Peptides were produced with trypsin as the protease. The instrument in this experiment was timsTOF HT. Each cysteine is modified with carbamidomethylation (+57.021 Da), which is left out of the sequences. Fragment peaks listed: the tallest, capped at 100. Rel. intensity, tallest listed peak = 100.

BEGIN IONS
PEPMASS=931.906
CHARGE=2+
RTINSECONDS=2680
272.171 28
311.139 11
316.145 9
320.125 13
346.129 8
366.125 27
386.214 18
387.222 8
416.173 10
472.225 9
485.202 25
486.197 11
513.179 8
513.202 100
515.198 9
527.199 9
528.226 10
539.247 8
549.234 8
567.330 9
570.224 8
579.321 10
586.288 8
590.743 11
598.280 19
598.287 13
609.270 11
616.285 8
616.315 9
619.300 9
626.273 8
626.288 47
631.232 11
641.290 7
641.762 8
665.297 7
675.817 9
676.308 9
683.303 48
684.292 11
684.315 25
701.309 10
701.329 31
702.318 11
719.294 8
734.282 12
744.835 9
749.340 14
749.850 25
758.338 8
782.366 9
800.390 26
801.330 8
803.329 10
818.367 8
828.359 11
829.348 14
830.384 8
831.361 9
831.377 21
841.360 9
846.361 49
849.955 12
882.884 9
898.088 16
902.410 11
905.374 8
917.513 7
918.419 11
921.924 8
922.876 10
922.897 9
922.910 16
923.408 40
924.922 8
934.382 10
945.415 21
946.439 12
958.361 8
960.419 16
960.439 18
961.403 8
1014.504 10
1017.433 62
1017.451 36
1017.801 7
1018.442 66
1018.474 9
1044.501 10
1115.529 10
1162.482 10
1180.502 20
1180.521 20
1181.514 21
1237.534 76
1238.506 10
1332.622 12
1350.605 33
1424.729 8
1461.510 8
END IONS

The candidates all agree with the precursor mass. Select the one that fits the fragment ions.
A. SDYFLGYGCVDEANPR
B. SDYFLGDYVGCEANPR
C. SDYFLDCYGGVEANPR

It's A: SDYFLGYGCVDEANPR. The counts of b and y ions that match are 18 for A, 14 for B and 10 for C.

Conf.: 0.99
Identified fragments:
272.171 y2
311.139 YF internal
366.125 b3
386.214 y3
485.202 a4
513.202 b4
539.247 DYFL internal
586.288 y5
598.287 a5
626.288 b5
665.297 b6-18
675.817 y12^2
683.303 b6
684.292 y6-17
701.329 y6
749.340 y13^2
782.366 y7-18
800.390 y7
818.367 a7
828.359 b7-18
846.361 b7
922.897 precursor-18^2
923.408 precursor-17^2
960.419 y8
1017.433 y9
1018.442 y9 isotope
1162.482 b10
1180.502 y10
1181.514 y10 isotope
1237.534 y11
1332.622 y12-18
1350.605 y12